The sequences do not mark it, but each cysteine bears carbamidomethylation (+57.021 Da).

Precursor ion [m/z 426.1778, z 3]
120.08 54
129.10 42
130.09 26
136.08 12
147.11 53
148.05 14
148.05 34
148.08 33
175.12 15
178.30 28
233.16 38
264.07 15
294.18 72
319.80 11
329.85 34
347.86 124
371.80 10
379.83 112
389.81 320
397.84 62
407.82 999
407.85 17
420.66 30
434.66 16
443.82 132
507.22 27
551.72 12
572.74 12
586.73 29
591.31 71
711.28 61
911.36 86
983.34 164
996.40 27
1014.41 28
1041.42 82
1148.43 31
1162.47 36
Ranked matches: {"NMQDLVEDFK with a calcium ion in place of two protons (+37.947 Da) (unlocalised)": "possible, 40%"}
Precursor neutral mass: 1275.512 Da
Annotation:
983.34 b8
294.18 y2
120.08 imm F
147.11 y1
129.10 y1-18
1162.47 y9
1014.41 y8-17
507.22 y8-18^2
130.09 y1-17
572.74 y9-18^2

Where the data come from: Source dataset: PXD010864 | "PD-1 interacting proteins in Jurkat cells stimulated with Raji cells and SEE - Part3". Species of origin: Homo sapiens. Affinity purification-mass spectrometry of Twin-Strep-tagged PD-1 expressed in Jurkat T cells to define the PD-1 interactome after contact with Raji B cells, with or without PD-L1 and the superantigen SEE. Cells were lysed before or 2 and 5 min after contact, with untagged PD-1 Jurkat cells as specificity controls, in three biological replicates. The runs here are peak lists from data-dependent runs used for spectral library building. Recorded for this sample: strain: Jurkat T cells with Raji B cells; material: cell lysate; extract: Strep-Tactin affinity purification of PD-1 complexes. The proteins had been digested by trypsin. Analysis was carried out on Orbitrap Fusion Lumos. The software merged each recognised isotope cluster into one peak at charge 1.